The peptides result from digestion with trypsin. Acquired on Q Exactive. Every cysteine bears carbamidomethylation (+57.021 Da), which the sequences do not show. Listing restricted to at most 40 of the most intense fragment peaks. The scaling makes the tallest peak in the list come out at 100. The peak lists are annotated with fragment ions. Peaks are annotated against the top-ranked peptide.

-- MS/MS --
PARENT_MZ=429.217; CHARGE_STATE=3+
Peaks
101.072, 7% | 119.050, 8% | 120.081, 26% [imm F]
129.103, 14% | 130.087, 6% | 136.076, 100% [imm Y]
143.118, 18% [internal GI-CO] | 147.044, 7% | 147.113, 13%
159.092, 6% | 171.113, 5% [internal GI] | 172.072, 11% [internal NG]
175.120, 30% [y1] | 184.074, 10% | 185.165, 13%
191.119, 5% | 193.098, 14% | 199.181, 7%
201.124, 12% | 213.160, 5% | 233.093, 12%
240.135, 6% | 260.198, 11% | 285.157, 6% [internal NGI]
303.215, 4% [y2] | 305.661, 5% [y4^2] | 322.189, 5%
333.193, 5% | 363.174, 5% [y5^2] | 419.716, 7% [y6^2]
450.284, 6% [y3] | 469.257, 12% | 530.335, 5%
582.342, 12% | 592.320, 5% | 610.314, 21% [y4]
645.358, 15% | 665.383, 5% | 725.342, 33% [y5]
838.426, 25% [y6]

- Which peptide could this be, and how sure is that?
  YNGIIDCFKR
Confidence: 0.99

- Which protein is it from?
  ADP,ATP carrier protein (aac, P02723), residues 57 to 66.

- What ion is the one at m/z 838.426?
  m/z 838.426 represents y6, namely the last 6 residues (IDCFKR), charge 1+.

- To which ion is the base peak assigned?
  mz=136.076; ion=imm Y; description=the immonium ion of tyrosine

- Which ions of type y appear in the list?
  y1, y2, y3, y4, y5 and y6.